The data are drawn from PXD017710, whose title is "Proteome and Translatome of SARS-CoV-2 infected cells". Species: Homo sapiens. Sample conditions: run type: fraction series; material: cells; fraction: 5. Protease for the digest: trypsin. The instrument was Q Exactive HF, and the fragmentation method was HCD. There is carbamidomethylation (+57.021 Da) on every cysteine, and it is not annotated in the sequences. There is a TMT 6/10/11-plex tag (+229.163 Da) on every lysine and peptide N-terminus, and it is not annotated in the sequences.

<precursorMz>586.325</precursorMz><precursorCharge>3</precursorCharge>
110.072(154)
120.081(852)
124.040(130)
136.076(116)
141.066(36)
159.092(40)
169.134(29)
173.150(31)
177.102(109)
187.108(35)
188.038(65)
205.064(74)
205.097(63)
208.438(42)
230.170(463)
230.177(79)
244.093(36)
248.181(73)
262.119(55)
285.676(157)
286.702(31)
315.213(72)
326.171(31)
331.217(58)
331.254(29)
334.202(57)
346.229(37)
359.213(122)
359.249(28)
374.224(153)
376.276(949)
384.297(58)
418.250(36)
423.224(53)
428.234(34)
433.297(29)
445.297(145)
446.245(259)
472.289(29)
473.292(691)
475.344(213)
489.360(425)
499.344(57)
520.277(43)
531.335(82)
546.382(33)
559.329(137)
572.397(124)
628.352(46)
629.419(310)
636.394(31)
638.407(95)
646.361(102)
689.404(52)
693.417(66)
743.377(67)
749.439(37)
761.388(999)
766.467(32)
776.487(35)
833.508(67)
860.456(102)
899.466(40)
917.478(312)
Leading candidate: ESISDVGFGM[Oxidation]LK, 99%
Modifications: oxidation on M10 | Chemical formula: C72[13C]8H131N15[15N]2O24S | Explained intensity: 67% | Bonds covered: 11 of 11 | Source protein: Alkyldihydroxyacetonephosphate synthase, peroxisomal (AGPS, O00116) | Stretches of unproven order: none
Identified fragments:
ion	m/z
y1	376.276
y2	489.360
y3	636.394
y4	693.417
b1	359.213
b2	446.245
b3	559.329
b4	646.361
b5	761.388
b6	860.456
b7	917.478
y1-NH3	359.249
y3-CH4SO	572.397
y4-CH4SO	629.419
y5-CH4SO	776.487
y6-CH4SO	833.508
b2-H2O	428.234
b4-H2O	628.352
b5-H2O	743.377
b7-H2O	899.466
a1	331.217
a2	418.250
a3	531.335
internal GF-CO	177.102
internal GM[Oxidation]	205.064
internal GF	205.097
internal GFG	262.119
imm(F)	120.081
tag ion	230.170